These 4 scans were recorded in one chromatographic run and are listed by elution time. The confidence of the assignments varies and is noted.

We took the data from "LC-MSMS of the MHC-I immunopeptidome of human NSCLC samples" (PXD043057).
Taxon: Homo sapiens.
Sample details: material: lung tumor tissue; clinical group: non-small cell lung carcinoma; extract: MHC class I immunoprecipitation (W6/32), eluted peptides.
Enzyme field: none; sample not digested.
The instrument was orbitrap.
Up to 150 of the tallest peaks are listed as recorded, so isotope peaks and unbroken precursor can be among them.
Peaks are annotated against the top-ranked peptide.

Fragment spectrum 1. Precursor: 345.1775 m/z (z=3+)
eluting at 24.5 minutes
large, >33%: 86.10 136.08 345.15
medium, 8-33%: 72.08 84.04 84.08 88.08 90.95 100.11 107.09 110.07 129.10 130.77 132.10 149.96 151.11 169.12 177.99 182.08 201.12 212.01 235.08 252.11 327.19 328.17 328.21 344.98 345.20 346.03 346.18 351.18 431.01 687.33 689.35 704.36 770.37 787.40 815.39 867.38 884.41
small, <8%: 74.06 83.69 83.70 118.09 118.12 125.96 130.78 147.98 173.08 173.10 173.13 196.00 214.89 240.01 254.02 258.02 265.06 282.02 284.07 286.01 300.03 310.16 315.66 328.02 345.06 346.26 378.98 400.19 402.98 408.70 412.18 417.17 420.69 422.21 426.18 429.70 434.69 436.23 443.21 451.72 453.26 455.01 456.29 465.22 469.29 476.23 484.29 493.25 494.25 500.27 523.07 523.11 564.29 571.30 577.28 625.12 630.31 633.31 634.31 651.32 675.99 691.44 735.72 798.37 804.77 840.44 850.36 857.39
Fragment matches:
132.10,y1 +L
252.11,b2 +NH
351.18,b3 +V
422.21,b4 +A
493.25,b5 +A
630.31,b6 +H
315.66,b6^2
687.33,b7 +G
815.39,b8 +Q
451.72,b9^2 +S
201.12,y2-H2O
235.08,b2-NH3
476.23,b5-NH3
798.37,b8-NH3
884.41,b9-H2O
787.40,a8
72.08,imm. V
84.04,imm. Q-NH3
86.10,imm. L/I
110.07,imm. H
494.25,b5 iso1
Candidate peptides:
  NHVAAHGQSL	99%

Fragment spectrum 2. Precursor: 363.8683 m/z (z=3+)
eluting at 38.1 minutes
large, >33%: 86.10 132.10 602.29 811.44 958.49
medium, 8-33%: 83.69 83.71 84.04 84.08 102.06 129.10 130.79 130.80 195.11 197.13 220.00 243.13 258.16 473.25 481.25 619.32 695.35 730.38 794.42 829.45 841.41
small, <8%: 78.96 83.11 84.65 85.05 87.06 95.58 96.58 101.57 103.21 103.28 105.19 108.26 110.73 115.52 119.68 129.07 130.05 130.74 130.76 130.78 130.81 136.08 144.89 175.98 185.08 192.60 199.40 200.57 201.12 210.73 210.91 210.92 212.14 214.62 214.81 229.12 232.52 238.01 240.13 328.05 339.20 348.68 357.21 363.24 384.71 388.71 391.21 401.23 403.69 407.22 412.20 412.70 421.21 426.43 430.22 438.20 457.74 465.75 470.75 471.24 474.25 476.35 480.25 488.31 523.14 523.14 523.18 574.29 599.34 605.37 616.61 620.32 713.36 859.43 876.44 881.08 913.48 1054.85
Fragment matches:
132.10,y1 +L
488.31,y4 +KVE
258.16,b2 +TR
473.25,b4 +TN
602.29,b5 +E
730.38,b6 +K
829.45,b7 +V
958.49,b8 +E
243.13,y2-H2O
599.34,y5-H2O
713.36,b6-NH3
811.44,b7-H2O
470.75,b8-H2O^2
471.24,b8-NH3^2
574.29,a5
201.12,int VE-CO
229.12,int VE
339.20,int EKV-H2O
357.21,int EKV
84.04,imm. E-H2O
84.08,imm. K-NH3
86.10,imm. L/I
87.06,imm. N
102.06,imm. E
85.05,imm. E-H2O iso1
474.25,b4 iso1
Candidate peptides:
  TRTNEKVEL	99%

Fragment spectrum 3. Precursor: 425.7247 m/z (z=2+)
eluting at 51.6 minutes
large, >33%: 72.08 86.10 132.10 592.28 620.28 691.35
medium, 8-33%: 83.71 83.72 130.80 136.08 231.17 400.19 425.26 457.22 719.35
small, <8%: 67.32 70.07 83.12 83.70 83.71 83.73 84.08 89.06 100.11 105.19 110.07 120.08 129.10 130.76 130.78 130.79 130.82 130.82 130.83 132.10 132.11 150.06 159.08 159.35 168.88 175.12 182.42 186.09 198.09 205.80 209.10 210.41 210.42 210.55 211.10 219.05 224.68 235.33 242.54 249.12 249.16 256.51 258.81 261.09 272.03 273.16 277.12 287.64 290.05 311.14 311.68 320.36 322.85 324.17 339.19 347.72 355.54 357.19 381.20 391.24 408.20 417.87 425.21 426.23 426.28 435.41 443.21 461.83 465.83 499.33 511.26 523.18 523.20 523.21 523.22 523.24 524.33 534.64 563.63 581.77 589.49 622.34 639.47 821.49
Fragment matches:
132.10,y1 +L
231.17,y2 +V
400.19,b4
457.22,b5 +G
620.28,b6 +Y
719.35,b7 +V
592.28,a6
691.35,a7
72.08,imm. V
86.10,imm. L/I
136.08,imm. Y
Candidate peptides:
  GRADGYVL	55%
  DGRQYVI	5%

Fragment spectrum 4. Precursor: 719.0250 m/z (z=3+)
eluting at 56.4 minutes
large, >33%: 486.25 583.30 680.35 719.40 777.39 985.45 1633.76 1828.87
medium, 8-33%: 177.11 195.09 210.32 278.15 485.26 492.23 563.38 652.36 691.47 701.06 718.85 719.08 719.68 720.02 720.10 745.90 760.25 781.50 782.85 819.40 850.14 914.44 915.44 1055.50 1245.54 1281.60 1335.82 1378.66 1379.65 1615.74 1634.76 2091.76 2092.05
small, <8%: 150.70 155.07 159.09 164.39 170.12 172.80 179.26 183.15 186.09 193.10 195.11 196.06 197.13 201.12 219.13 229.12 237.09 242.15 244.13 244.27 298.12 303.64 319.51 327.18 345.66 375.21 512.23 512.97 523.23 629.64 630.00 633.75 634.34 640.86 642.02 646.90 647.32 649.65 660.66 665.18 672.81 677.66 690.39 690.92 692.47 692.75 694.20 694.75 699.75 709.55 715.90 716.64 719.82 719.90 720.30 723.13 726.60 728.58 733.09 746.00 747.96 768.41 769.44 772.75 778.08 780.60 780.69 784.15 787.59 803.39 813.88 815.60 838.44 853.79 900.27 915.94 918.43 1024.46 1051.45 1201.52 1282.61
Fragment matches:
1281.60,y12
1378.66,y13 +P
195.09,b2 +GH
486.25,b5 +PPP
583.30,b6 +P
680.35,b7 +P
652.36,a7
1282.61,y12 iso1
Candidate peptides:
  GHPPPPPPPPEYGPHADSPVL	90%